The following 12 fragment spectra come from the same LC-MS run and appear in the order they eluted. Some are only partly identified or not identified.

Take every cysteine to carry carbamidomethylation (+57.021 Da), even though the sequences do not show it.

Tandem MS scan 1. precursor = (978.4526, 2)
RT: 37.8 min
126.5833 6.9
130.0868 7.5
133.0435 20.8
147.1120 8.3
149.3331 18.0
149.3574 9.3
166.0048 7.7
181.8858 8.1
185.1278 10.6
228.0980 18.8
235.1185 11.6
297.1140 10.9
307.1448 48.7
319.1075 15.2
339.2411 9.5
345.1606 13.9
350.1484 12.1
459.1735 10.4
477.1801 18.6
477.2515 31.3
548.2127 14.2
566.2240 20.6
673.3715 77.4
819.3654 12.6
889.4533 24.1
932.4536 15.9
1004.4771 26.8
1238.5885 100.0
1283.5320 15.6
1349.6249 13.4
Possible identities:
#1 ASSCALQPHDSEPVGLCK	probable
Interpreted peaks:
* 147.1120 = y1
* 307.1448 = y2
* 477.2515 = y4
* 673.3715 = y6
* 889.4533 = y8
* 1004.4771 = y9
* 1238.5885 = y11
* 477.1801 = b5
* 1283.5320 = b12
* 130.0868 = y1-NH3
* 1349.6249 = y12-NH3
* 228.0980 = b3-H2O
* 459.1735 = b5-H2O
* 185.1278 = internal-AL
* 235.1185 = internal-PH
* 319.1075 = internal-SCA
* 345.1606 = internal-CAL
* 350.1484 = internal-PHD
* 566.2240 = internal-PHDSE
* 133.0435 = imm. C(cam)

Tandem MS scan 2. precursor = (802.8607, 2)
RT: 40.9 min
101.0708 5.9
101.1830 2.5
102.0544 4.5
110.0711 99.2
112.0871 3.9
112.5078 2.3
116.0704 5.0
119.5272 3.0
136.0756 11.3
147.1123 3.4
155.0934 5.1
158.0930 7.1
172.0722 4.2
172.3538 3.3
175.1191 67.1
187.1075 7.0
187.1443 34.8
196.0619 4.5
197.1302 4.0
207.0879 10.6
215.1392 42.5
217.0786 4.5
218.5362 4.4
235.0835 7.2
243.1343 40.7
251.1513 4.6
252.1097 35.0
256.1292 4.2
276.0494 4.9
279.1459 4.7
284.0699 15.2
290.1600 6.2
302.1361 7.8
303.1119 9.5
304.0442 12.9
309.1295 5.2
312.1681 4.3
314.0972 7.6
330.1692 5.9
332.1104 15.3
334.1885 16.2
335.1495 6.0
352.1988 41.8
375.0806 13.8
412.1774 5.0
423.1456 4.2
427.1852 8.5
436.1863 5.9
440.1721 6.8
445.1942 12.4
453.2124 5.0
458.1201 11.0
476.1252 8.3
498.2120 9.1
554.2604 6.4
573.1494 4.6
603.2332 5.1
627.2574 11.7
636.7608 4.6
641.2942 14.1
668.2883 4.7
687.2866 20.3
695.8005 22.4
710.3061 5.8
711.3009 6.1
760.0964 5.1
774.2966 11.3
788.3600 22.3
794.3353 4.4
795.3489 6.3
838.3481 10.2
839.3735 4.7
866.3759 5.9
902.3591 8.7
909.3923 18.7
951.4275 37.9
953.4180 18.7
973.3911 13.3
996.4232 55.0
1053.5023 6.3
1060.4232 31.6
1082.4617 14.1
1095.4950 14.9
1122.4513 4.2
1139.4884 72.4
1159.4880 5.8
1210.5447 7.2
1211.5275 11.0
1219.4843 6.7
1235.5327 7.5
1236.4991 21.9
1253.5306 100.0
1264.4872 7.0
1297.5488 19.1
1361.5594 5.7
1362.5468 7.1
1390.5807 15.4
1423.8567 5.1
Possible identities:
#1 TIHNGMYFSTYDR	confident
Interpreted peaks:
* 175.1191 = y1
* 453.2124 = y3
* 554.2604 = y4
* 641.2942 = y5
* 788.3600 = y6
* 951.4275 = y7
* 1082.4617 = y8
* 1139.4884 = y9
* 1253.5306 = y10
* 627.2574 = y10^2
* 1390.5807 = y11
* 695.8005 = y11^2
* 215.1392 = b2
* 352.1988 = b3
* 158.0930 = y1-NH3
* 436.1863 = y3-NH3
* 1122.4513 = y9-NH3
* 1235.5327 = y10-H2O
* 1236.4991 = y10-NH3
* 687.2866 = y11-NH3^2
* 197.1302 = b2-H2O
* 334.1885 = b3-H2O
* 1297.5488 = b11-H2O
* 187.1443 = a2
* 172.0722 = internal-NG
* 251.1513 = internal-IH
* 252.1097 = internal-HN
* 303.1119 = internal-NGM
* 309.1295 = internal-HNG
* 440.1721 = internal-HNGM
* 110.0711 = imm. H
* 112.0871 = imm. R-NH3
* 136.0756 = imm. Y

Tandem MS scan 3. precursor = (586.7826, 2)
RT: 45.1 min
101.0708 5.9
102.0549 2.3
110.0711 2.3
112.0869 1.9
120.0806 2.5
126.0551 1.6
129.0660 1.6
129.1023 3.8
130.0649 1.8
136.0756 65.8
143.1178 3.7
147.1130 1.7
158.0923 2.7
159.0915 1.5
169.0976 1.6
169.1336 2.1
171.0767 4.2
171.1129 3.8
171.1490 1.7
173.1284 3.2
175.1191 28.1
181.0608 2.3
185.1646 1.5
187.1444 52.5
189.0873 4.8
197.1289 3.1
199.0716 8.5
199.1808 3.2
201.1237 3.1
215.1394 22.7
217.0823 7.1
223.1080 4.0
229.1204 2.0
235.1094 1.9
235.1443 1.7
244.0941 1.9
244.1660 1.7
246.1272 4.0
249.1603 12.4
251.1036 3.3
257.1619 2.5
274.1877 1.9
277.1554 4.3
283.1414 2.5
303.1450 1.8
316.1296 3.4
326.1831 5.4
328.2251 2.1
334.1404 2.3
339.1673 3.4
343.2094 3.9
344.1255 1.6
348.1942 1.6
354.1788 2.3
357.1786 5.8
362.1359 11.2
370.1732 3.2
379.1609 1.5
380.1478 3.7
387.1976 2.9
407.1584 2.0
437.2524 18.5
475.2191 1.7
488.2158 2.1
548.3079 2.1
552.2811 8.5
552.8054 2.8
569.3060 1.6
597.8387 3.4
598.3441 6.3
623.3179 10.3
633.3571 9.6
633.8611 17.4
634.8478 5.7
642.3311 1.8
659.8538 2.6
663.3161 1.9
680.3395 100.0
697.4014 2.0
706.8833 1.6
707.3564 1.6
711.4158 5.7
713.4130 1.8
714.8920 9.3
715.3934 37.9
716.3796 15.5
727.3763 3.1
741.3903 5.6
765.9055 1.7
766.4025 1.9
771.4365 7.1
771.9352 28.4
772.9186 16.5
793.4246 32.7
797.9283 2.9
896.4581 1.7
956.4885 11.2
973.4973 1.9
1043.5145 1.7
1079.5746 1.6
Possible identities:
#1 ESYLGADYVR	confident
Interpreted peaks:
* 175.1191 = y1
* 274.1877 = y2
* 437.2524 = y3
* 552.2811 = y4
* 623.3179 = y5
* 680.3395 = y6
* 793.4246 = y7
* 956.4885 = y8
* 1043.5145 = y9
* 217.0823 = b2
* 380.1478 = b3
* 158.0923 = y1-NH3
* 257.1619 = y2-NH3
* 663.3161 = y6-NH3
* 199.0716 = b2-H2O
* 362.1359 = b3-H2O
* 475.2191 = b4-H2O
* 102.0549 = a1
* 189.0873 = a2
* 101.0708 = internal-GA-CO
* 129.0660 = internal-GA
* 143.1178 = internal-LG-CO
* 171.1129 = internal-LG
* 223.1080 = internal-SY-CO
* 244.0941 = internal-GAD
* 249.1603 = internal-YL-CO
* 251.1036 = internal-SY
* 277.1554 = internal-YL
* 357.1786 = internal-LGAD
* 407.1584 = internal-GADY
* 112.0869 = imm. R-NH3
* 136.0756 = imm. Y

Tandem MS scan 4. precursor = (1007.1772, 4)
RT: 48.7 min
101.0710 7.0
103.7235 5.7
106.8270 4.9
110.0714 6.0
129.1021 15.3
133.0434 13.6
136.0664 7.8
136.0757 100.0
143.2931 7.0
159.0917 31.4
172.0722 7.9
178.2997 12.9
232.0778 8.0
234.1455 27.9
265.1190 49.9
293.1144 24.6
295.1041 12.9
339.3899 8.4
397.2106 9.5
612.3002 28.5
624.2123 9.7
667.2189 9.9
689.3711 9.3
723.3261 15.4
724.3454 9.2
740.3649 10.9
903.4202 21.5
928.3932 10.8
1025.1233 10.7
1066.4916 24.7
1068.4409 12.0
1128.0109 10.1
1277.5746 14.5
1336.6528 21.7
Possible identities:
#1 YEGNCAEQDGSGWWMNKCHAGHLNGVYYQGGTYSK selected as M+1	likely
#2 YEGNCAEQDGSGWWMNKCHAGHLN[Deamidated]GVYYQGGTYSK	unlikely
Either deamidation, or the instrument picked a heavier isotope.
Interpreted peaks (top candidate):
* 234.1455 = y2
* 397.2106 = y3
* 612.3002 = y6
* 740.3649 = y7
* 903.4202 = y8
* 1066.4916 = y9
* 1025.1233 = y27^3
* 293.1144 = b2
* 624.2123 = b5
* 129.1021 = y1-H2O
* 723.3261 = y7-NH3
* 1277.5746 = y22-NH3^2
* 265.1190 = a2
* 172.0722 = internal-GN
* 232.0778 = internal-CA
* 101.0710 = imm. Q
* 110.0714 = imm. H
* 133.0434 = imm. C(cam)
* 136.0757 = imm. Y
* 159.0917 = imm. W

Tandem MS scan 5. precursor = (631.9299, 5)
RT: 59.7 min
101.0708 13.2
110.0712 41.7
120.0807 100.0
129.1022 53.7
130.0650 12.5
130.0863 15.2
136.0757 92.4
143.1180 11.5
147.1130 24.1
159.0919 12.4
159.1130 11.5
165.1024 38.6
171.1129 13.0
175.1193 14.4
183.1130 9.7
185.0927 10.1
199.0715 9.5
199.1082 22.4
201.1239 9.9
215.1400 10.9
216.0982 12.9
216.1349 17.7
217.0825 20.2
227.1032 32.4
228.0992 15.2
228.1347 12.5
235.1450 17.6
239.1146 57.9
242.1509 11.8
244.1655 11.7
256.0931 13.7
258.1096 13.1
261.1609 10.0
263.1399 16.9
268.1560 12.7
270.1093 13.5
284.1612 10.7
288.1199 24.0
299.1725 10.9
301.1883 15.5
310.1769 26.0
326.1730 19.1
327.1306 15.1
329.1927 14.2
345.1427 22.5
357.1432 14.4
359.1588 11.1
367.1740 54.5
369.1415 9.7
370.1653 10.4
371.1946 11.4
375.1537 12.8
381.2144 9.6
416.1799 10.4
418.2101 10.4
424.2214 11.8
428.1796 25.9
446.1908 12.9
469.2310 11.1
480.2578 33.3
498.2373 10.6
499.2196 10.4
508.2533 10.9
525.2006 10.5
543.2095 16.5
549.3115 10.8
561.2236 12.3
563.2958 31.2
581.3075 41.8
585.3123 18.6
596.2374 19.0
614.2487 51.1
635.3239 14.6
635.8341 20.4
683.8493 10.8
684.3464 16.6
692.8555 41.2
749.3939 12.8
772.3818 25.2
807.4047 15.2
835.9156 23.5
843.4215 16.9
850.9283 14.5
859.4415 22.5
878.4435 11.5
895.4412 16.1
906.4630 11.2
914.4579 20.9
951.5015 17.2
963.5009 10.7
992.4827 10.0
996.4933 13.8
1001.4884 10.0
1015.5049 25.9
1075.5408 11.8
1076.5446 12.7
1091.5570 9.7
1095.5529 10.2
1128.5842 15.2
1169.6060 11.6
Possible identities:
#1 THQLTPEVMSKAIGYLNTGYQRQLNYK selected as M+2	confident
Interpreted peaks:
* 147.1130 = y1
* 310.1769 = y2
* 424.2214 = y3
* 1169.6060 = y9
* 585.3123 = y9^2
* 635.8341 = y10^2
* 692.8555 = y11^2
* 749.3939 = y12^2
* 859.4415 = y14^2
* 951.5015 = y16^2
* 239.1146 = b2
* 367.1740 = b3
* 480.2578 = b4
* 581.3075 = b5
* 807.4047 = b7
* 906.4630 = b8
* 129.1022 = y1-H2O
* 130.0863 = y1-NH3
* 1095.5529 = y8-NH3
* 683.8493 = y11-H2O^2
* 684.3464 = y11-NH3^2
* 850.9283 = y14-NH3^2
* 563.2958 = b5-H2O
* 242.1509 = internal-AIG
* 326.1730 = internal-PEV
* 101.0708 = imm. Q
* 110.0712 = imm. H
* 136.0757 = imm. Y

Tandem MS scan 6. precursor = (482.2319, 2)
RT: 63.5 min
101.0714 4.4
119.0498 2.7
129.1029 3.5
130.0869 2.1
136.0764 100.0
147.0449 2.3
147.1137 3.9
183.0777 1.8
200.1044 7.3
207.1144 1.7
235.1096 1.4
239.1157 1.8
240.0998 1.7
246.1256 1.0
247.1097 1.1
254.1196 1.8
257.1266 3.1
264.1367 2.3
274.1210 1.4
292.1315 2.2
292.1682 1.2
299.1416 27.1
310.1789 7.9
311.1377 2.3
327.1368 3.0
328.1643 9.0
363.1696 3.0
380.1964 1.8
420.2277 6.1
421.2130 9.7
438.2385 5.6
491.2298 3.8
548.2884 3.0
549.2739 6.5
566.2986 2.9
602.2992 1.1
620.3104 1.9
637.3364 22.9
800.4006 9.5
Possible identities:
#1 YYAQQYK	confident
Interpreted peaks:
* 147.1137 = y1
* 310.1789 = y2
* 438.2385 = y3
* 566.2986 = y4
* 637.3364 = y5
* 800.4006 = y6
* 327.1368 = b2
* 129.1029 = y1-H2O
* 130.0869 = y1-NH3
* 292.1682 = y2-H2O
* 420.2277 = y3-H2O
* 421.2130 = y3-NH3
* 548.2884 = y4-H2O
* 549.2739 = y4-NH3
* 620.3104 = y5-NH3
* 299.1416 = a2
* 200.1044 = internal-AQ
* 207.1144 = internal-YA-CO
* 235.1096 = internal-YA
* 257.1266 = internal-QQ
* 264.1367 = internal-QY-CO
* 292.1315 = internal-QY
* 328.1643 = internal-AQQ
* 363.1696 = internal-YAQ
* 491.2298 = internal-YAQQ
* 101.0714 = imm. Q
* 136.0764 = imm. Y

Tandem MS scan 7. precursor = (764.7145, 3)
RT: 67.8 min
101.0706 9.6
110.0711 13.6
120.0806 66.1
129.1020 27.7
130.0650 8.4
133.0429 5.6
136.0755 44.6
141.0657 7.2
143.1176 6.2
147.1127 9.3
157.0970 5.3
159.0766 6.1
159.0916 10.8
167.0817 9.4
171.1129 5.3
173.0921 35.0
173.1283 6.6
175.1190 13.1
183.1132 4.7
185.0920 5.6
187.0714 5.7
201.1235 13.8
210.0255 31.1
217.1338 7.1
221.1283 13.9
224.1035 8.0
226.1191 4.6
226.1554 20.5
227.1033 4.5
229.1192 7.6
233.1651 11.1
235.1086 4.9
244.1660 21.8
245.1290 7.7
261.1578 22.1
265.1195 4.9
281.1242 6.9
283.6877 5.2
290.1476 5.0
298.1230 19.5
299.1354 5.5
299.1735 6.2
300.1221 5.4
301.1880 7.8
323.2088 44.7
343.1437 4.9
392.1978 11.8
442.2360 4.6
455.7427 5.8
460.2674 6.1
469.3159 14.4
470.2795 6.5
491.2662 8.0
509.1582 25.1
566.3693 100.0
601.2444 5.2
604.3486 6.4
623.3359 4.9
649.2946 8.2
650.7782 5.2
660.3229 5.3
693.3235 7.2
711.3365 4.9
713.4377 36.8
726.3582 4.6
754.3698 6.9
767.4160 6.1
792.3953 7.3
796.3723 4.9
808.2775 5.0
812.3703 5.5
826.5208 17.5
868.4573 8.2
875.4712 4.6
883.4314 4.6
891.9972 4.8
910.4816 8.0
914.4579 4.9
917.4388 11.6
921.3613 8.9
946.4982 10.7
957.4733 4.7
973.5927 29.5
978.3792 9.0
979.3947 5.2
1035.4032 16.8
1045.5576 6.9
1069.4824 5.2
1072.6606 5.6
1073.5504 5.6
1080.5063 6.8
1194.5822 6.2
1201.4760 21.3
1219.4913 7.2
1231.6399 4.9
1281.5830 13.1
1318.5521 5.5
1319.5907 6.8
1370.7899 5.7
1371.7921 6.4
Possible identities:
#1 ADPNQERTIAYYTYLVMNK selected as M+2	probable
Interpreted peaks:
* 147.1127 = y1
* 261.1578 = y2
* 392.1978 = y3
* 491.2662 = y4
* 604.3486 = y5
* 767.4160 = y6
* 868.4573 = y7
* 1194.5822 = y9
* 187.0714 = b2
* 129.1020 = y1-H2O
* 159.0766 = a2
* 101.0706 = imm. Q
* 136.0755 = imm. Y

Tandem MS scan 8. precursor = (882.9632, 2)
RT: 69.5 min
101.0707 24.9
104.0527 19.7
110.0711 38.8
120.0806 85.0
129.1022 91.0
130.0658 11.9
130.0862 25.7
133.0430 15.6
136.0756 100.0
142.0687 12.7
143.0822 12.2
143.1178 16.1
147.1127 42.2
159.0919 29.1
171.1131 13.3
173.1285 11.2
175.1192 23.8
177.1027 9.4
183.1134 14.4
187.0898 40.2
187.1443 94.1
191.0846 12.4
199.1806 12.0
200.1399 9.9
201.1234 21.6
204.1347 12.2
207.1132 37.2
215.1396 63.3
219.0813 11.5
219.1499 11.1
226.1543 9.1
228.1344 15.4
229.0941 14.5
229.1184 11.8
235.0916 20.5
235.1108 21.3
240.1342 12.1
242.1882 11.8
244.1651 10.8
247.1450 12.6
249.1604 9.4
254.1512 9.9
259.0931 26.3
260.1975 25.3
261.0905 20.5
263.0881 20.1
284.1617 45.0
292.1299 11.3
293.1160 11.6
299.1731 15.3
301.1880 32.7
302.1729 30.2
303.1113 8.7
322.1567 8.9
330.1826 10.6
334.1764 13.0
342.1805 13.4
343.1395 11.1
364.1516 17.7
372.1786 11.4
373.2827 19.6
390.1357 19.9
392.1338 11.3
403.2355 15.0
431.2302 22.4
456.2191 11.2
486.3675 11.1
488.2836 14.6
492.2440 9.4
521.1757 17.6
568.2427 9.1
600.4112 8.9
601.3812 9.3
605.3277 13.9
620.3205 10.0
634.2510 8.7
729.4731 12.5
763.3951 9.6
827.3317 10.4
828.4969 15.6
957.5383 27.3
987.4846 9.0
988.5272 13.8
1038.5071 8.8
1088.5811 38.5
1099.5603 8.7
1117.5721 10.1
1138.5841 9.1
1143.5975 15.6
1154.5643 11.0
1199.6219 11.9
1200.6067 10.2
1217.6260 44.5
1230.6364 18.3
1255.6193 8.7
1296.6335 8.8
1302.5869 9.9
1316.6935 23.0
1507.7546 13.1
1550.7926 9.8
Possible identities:
#1 TLSFVEMENNNLLLK	confident
Interpreted peaks:
* 147.1127 = y1
* 260.1975 = y2
* 373.2827 = y3
* 486.3675 = y4
* 600.4112 = y5
* 828.4969 = y7
* 957.5383 = y8
* 1088.5811 = y9
* 1217.6260 = y10
* 1316.6935 = y11
* 1550.7926 = y13
* 215.1396 = b2
* 302.1729 = b3
* 129.1022 = y1-H2O
* 130.0862 = y1-NH3
* 242.1882 = y2-H2O
* 1199.6219 = y10-H2O
* 1200.6067 = y10-NH3
* 284.1617 = b3-H2O
* 431.2302 = b4-H2O
* 187.1443 = a2
* 334.1764 = internal-SFV
* 342.1805 = internal-NNL
* 343.1395 = internal-NNN
* 390.1357 = internal-EME
* 456.2191 = internal-NNNL
* 104.0527 = imm. M
* 120.0806 = imm. F

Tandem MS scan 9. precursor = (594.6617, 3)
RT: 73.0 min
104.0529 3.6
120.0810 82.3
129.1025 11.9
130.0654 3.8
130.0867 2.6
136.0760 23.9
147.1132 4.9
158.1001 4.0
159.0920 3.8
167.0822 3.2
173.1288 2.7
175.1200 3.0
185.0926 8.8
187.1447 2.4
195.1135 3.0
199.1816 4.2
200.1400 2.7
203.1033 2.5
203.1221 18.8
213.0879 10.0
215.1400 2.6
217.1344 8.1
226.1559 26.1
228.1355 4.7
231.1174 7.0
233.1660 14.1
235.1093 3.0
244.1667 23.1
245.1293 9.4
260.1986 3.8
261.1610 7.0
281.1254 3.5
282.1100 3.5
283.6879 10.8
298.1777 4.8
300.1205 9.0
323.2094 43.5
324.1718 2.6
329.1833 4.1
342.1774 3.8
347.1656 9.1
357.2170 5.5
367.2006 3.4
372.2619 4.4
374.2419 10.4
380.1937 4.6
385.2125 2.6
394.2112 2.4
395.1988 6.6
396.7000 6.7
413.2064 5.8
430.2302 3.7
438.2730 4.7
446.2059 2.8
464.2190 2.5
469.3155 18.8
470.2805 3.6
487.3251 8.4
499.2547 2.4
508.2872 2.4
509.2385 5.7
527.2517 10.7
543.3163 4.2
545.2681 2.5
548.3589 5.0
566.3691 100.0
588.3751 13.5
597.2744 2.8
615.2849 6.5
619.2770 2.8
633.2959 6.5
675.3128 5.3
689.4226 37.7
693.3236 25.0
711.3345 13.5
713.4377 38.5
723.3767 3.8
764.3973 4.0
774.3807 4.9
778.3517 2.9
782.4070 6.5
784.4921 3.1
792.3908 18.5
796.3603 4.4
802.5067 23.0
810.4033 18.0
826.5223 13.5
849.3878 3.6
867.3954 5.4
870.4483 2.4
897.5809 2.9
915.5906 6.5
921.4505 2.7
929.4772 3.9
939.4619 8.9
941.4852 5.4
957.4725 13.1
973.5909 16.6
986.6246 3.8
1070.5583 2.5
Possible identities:
#1 MVETTAYALLTTLNLK	confident
Interpreted peaks:
* 147.1132 = y1
* 260.1986 = y2
* 374.2419 = y3
* 487.3251 = y4
* 244.1667 = y4^2
* 588.3751 = y5
* 689.4226 = y6
* 802.5067 = y7
* 915.5906 = y8
* 986.6246 = y9
* 231.1174 = b2
* 633.2959 = b6
* 796.3603 = b7
* 867.3954 = b8
* 129.1025 = y1-H2O
* 130.0867 = y1-NH3
* 357.2170 = y3-NH3
* 469.3155 = y4-H2O
* 784.4921 = y7-H2O
* 897.5809 = y8-H2O
* 615.2849 = b6-H2O
* 778.3517 = b7-H2O
* 849.3878 = b8-H2O
* 203.1221 = a2
* 329.1833 = internal-TLN
* 430.2302 = internal-TTLN
* 104.0529 = imm. M
* 136.0760 = imm. Y

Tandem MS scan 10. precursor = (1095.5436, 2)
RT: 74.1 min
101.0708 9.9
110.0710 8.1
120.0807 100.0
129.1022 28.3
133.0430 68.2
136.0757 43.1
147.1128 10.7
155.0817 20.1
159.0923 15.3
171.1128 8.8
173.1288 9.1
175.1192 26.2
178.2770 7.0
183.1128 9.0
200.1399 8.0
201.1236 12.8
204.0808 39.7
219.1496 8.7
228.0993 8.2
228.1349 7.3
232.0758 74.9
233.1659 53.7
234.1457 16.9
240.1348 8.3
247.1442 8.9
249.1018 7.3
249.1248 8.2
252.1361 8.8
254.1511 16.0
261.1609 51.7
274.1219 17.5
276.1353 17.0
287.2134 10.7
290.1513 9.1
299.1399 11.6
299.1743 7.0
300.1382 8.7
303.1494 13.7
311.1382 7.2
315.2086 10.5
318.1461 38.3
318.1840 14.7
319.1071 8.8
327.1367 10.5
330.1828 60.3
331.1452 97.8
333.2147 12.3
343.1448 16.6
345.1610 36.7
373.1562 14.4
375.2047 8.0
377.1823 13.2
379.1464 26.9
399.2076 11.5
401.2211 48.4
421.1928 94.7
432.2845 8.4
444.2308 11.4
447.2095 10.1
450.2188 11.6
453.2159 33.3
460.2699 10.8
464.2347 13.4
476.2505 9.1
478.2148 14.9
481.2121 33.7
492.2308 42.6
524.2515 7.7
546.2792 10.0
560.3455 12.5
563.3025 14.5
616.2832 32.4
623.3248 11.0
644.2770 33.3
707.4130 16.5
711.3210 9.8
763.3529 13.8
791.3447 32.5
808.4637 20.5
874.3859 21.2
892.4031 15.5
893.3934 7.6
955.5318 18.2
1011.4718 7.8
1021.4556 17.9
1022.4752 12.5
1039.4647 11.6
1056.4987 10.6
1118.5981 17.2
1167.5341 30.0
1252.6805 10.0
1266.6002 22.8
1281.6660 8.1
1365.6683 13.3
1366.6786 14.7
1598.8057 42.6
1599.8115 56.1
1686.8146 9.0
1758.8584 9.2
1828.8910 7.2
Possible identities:
#1 FLCAVPGYYYFTFQVVSK selected as M+1	confident
Interpreted peaks:
* 147.1128 = y1
* 234.1457 = y2
* 333.2147 = y3
* 432.2845 = y4
* 560.3455 = y5
* 707.4130 = y6
* 808.4637 = y7
* 955.5318 = y8
* 1118.5981 = y9
* 1281.6660 = y10
* 1598.8057 = y13
* 261.1609 = b2
* 421.1928 = b3
* 492.2308 = b4
* 129.1022 = y1-H2O
* 315.2086 = y3-H2O
* 233.1659 = a2
* 464.2347 = a4
* 254.1511 = internal-VPG
* 318.1461 = internal-PGY
* 331.1452 = internal-CAV
* 345.1610 = internal-LCA
* 375.2047 = internal-FQV
* 377.1823 = internal-TFQ
* 444.2308 = internal-LCAV
* 476.2505 = internal-TFQV
* 481.2121 = internal-PGYY
* 524.2515 = internal-FTFQ
* 644.2770 = internal-PGYYY
* 791.3447 = internal-PGYYYF
* 101.0708 = imm. Q
* 120.0807 = imm. F
* 133.0430 = imm. C(cam)
* 136.0757 = imm. Y
* 1599.8115 = y13 isotope

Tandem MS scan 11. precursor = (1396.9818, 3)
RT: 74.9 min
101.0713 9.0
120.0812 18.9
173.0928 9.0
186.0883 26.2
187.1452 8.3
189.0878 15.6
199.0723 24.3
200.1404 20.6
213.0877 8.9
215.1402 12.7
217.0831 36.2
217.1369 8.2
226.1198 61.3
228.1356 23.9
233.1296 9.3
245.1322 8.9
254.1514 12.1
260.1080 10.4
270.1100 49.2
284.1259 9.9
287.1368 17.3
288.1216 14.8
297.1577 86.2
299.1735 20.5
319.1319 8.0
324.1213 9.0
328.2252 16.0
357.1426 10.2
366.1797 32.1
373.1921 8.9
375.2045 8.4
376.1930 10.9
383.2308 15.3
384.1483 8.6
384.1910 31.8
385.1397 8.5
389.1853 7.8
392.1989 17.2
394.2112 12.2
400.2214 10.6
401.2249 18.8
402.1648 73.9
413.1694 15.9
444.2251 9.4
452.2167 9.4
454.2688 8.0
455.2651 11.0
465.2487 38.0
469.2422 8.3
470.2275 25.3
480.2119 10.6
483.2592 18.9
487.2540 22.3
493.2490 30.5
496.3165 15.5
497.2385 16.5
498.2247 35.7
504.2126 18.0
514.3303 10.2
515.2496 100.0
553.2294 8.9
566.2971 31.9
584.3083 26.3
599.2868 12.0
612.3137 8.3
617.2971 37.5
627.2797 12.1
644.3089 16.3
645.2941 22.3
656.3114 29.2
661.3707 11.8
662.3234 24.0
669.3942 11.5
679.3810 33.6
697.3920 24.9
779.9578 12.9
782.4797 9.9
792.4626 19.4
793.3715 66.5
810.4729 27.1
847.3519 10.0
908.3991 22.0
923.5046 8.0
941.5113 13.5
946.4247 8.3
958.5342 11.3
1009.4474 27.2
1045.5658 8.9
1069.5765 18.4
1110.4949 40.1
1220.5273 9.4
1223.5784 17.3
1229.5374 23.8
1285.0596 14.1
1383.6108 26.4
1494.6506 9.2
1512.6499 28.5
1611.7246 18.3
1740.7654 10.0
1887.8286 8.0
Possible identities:
#1 DTANLFPQASVTLLMQPDAEGTFEVECLTTDHYTGGMK selected as M+1	confident
Interpreted peaks:
* 392.1989 = y4
* 493.2490 = y5
* 656.3114 = y6
* 793.3715 = y7
* 908.3991 = y8
* 1009.4474 = y9
* 1110.4949 = y10
* 1223.5784 = y11
* 1383.6108 = y12
* 1512.6499 = y13
* 1611.7246 = y14
* 1740.7654 = y15
* 1887.8286 = y16
* 1229.5374 = y22^2
* 217.0831 = b2
* 288.1216 = b3
* 402.1648 = b4
* 515.2496 = b5
* 662.3234 = b6
* 1494.6506 = y13-H2O
* 1220.5273 = y22-H2O^2
* 1285.0596 = y23-NH3^2
* 199.0723 = b2-H2O
* 270.1100 = b3-H2O
* 385.1397 = b4-NH3
* 497.2385 = b5-H2O
* 498.2247 = b5-NH3
* 644.3089 = b6-H2O
* 645.2941 = b6-NH3
* 189.0878 = a2
* 487.2540 = a5
* 173.0928 = internal-TA
* 186.0883 = internal-AN
* 187.1452 = internal-TL-CO
* 200.1404 = internal-NL-CO
* 213.0877 = internal-PD
* 215.1402 = internal-TL
* 217.1369 = internal-FP-CO
* 226.1198 = internal-PQ
* 228.1356 = internal-NL
* 245.1322 = internal-FP
* 260.1080 = internal-MQ
* 284.1259 = internal-PDA
* 287.1368 = internal-TAN
* 297.1577 = internal-PQA
* 299.1735 = internal-ANL
* 328.2252 = internal-TLL
* 373.1921 = internal-FPQ
* 375.2045 = internal-NLF
* 384.1910 = internal-PQAS
* 400.2214 = internal-TANL
* 413.1694 = internal-PDAE
* 444.2251 = internal-FPQA
* 483.2592 = internal-PQASV
* 504.2126 = internal-ECLT
* 584.3083 = internal-PQASVT
* 101.0713 = imm. Q
* 120.0812 = imm. F

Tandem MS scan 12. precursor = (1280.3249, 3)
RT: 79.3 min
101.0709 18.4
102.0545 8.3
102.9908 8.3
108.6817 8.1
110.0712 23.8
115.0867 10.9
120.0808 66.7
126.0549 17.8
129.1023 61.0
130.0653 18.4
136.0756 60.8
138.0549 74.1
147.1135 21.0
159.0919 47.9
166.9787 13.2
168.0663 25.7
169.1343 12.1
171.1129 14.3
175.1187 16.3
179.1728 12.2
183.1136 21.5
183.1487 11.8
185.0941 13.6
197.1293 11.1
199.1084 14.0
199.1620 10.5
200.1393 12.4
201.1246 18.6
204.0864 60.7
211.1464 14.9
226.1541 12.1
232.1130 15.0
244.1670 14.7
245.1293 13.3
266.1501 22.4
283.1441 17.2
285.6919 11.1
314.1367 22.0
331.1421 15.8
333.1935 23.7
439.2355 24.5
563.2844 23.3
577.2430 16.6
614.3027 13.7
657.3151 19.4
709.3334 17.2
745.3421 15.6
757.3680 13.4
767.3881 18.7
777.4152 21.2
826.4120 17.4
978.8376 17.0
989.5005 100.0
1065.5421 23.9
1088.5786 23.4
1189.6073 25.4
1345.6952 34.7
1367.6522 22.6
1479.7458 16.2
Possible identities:
#1 KYFPETWIWDLVAVDSSGVAEVGVTVPDTITEWK selected as M+1	probable
Interpreted peaks:
* 147.1135 = y1
* 333.1935 = y2
* 563.2844 = y4
* 777.4152 = y6
* 989.5005 = y8
* 1088.5786 = y9
* 1189.6073 = y10
* 1345.6952 = y12
* 439.2355 = b3
* 1065.5421 = b8
* 1479.7458 = b11
* 129.1023 = y1-H2O
* 314.1367 = internal-PDT
* 657.3151 = internal-PDTITE
* 102.0545 = imm. E
* 120.0808 = imm. F
* 136.0756 = imm. Y
* 159.0919 = imm. W

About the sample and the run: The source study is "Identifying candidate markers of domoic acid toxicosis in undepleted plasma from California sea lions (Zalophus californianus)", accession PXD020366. The biological source of the sample is Zalophus californianus. Sample conditions: material: plasma, undepleted. Cleaved with trypsin. Instrument for these spectra: Orbitrap Fusion Lumos.